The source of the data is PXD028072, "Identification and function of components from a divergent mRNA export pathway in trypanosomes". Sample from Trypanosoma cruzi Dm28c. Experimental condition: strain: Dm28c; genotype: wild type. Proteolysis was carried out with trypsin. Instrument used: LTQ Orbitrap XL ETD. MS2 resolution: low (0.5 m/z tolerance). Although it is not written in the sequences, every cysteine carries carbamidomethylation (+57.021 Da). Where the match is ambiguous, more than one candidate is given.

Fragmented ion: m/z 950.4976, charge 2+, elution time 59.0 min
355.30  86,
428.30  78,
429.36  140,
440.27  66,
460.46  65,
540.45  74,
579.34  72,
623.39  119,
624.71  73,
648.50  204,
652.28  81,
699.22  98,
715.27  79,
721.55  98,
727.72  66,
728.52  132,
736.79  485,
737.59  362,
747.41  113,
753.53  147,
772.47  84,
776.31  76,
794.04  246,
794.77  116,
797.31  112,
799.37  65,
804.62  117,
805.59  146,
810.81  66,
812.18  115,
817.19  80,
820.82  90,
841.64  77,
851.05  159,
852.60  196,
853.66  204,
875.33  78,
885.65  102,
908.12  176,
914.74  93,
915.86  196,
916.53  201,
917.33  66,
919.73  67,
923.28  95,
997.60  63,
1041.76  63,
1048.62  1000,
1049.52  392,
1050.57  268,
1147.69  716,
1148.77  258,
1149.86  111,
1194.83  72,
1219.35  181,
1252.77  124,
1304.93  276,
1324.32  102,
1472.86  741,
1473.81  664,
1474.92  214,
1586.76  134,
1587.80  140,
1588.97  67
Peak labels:
y4 460.46
y6 +ST 648.50
y7 +V 747.41
y8 +G 804.62
y10 +DE 1048.62
y11 +V 1147.69
y14 +PDL 1472.86
y14 2+ 736.79
y15 +N 1586.76
y15 2+ 794.04
b4 428.30
b7 +PDL 753.53
b8 +V 852.60
b12 1252.77
y3-H2O 355.30
y9-NH3 916.53
y16-H2O 2+ 841.64
b6-NH3 623.39
y9-NH3 iso1 917.33
y10 iso1 1049.52
y11 iso1 1148.77
y14 iso1 1473.81
y15 iso1 1587.80
ID: AELNPDLVDEGVSTSILK
Confidence: near certain, 99%
PTMs: none
Formula: C82H138N20O31
Monoisotopic mass: 1898.9837 Da
Cleavages seen: 8 of 17
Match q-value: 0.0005
Order not shown by the fragments: A1-L3, P5-L7, D9-E10, S13-T14, S15-K18